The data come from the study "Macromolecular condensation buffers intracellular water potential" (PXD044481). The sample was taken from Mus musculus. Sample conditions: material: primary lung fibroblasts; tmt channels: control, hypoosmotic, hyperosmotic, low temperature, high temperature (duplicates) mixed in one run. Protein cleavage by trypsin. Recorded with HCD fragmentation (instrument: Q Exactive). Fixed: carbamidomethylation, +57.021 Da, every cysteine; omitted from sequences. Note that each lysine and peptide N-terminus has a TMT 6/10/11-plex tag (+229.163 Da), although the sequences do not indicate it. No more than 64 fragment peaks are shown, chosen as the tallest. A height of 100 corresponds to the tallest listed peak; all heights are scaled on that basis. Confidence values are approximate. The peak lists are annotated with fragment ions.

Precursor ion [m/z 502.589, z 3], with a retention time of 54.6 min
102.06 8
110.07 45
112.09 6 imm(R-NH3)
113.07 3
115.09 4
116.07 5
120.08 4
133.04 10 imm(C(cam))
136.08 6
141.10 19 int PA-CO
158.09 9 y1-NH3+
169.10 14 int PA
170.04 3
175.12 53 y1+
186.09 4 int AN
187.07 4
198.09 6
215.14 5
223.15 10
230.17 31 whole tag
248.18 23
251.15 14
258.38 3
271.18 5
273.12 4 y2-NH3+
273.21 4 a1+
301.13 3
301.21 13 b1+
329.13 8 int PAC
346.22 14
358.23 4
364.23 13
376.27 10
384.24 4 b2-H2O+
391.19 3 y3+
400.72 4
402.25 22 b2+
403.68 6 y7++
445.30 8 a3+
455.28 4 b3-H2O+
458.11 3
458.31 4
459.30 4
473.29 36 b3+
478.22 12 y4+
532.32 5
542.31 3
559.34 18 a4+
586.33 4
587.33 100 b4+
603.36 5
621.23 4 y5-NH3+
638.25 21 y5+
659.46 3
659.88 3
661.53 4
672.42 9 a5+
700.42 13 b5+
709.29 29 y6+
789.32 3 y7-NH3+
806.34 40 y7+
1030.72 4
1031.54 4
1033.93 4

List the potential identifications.
ATANLPACSTDR
Reliability: secure

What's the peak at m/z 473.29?
Peak m/z 473.29 -> b3+: the first 3 residues (ATA), charge 1+.

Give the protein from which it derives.
Ubiquitin-associated domain-containing protein 1 (Ubac1, Q8VDI7), residues 127 to 138.